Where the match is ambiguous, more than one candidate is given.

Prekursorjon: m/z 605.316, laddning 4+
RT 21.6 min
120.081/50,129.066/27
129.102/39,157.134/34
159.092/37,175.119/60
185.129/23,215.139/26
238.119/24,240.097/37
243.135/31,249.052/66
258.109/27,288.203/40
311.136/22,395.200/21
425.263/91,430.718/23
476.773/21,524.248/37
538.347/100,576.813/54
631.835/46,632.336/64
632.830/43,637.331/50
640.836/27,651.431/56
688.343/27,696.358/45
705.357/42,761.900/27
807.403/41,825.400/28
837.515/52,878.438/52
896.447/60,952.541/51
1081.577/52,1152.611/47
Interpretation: LGHSELSTALEQAEDWLLHLR, 99%
Molecular formula: C107H168N30O34
Calculated monoisotopic mass: 2417.2339 Da
Share of listed intensity explained: 81%
Bond coverage: 16 of 20
Stretches of unproven order: L1-S4, S7-T8
Fragment matches: {"y1+": 175.12, "y2+": 288.20, "y3+": 425.26, "y4+": 538.35, "y5+": 651.43, "y6+": 837.52, "y7+": 952.54, "y7++": 476.77, "y8+": 1081.58, "y9+": 1152.61, "y9++": 576.81, "y10++": 640.84, "y11++": 705.36, "y12++": 761.90, "y16+++": 632.34, "b4+": 395.20, "b5+": 524.25, "b6+": 637.33, "b8+": 825.40, "b9+": 896.45, "y10-H2O++": 631.84, "y11-H2O++": 696.36, "b8-H2O+": 807.40, "b9-H2O+": 878.44, "internal-AL-CO": 157.13, "internal-AL": 185.13, "internal-EL-CO": 215.14, "internal-EQ-H2O": 240.10, "internal-EL": 243.14, "internal-EQ": 258.11, "imm W": 159.09}

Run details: Conditions of this sample: strain: H9c2. Enzyme: trypsin. MS2 fragmentation method: HCD.